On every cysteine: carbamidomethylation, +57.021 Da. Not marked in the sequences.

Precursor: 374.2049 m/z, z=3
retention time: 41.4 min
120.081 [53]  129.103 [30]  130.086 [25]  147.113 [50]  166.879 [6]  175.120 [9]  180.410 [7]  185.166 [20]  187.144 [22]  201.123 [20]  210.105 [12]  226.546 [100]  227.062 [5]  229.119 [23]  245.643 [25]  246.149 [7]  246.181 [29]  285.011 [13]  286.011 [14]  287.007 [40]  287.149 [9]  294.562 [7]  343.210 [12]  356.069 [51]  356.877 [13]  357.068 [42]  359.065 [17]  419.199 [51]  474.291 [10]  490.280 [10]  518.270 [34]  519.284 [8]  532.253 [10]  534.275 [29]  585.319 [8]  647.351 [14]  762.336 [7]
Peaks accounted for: 120.081 is imm. F | 129.103 is y1-H2O | 130.086 is y1-NH3 | 147.113 is y1 | 210.105 is b3++ | 246.181 is y2 | 287.149 is b2-NH3 | 419.199 is b3 | 474.291 is y4 | 518.270 is b4 | 585.319 is y5-H2O | 762.336 is b6
Candidates, best first: {"FRDVEDLVK": 0.99}
PTMs: none
Molecular formula: C50H81N13O16
Share of listed intensity explained: 38%
Protein match: Uncharacterized protein (FOMPIDRAFT_1156848, S8FTQ8)
Location: 662-670

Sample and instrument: Material from Fomitopsis pinicola was analysed. Proteins run briefly into SDS-PAGE, excised as a single band, trypsin digested; peptides analysed by LC-MS/MS on an Orbitrap (Q-Exactive HF / Exploris 480). enzyme=trypsin. These spectra were measured on Orbitrap Exploris 480.